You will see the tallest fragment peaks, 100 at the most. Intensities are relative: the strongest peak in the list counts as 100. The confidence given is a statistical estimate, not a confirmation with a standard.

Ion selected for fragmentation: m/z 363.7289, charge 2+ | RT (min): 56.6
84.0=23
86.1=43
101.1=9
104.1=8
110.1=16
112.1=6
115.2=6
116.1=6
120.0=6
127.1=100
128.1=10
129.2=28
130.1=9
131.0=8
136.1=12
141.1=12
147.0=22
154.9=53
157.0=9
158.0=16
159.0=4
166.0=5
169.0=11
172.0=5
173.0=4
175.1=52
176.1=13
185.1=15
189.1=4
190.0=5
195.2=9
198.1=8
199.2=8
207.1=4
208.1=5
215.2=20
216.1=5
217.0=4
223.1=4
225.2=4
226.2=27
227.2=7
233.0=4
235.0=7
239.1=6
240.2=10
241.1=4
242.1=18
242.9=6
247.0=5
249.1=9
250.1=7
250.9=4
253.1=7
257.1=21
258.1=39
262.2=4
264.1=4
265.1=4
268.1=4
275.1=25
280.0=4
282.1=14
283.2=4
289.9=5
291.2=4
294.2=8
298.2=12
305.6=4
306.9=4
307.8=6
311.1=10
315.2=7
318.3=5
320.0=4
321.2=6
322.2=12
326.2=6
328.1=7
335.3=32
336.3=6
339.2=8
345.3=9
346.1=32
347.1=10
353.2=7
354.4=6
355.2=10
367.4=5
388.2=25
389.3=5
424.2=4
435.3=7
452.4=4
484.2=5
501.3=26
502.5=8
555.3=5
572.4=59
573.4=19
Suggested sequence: GPALLQK
Confidence: very high, 99%
Formula: C33H59N9O9 | Theoretical neutral mass: 725.4436 Da | Precursor mass error: -0.5 ppm | Backbone bonds with an ion: 6 of 6 | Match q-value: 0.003 | Neutral mass: 725.443 Da | Order not fixed by the main ion series: none
Peak assignments:
| m/z | ion |
|---|---|
| 147.0 | y1 |
| 275.1 | y2 |
| 388.2 | y3 |
| 501.3 | y4 |
| 572.4 | y5 |
| 335.3 | y6^2 |
| 154.9 | b2 |
| 226.2 | b3 |
| 339.2 | b4 |
| 257.1 | y2-H2O |
| 258.1 | y2-NH3 |
| 555.3 | y5-NH3 |
| 208.1 | b3-H2O |
| 321.2 | b4-H2O |
| 127.1 | a2 |
| 198.1 | a3 |
| 86.1 | L/I immonium |
| 389.3 | y3 13C |
| 502.5 | y4 13C |
| 573.4 | y5 13C |

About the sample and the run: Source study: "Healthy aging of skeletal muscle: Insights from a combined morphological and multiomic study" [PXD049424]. Organism: Homo sapiens. Sample details: material: skeletal muscle biopsy; clinical group: healthy (no neuromuscular disorder); extract: whole tissue protein lysate, tryptic digest. The enzyme used for digestion was trypsin. Fragment spectra were generated by HCD and measured on Orbitrap Fusion Lumos. Fragment m/z values are accurate only to about 0.5.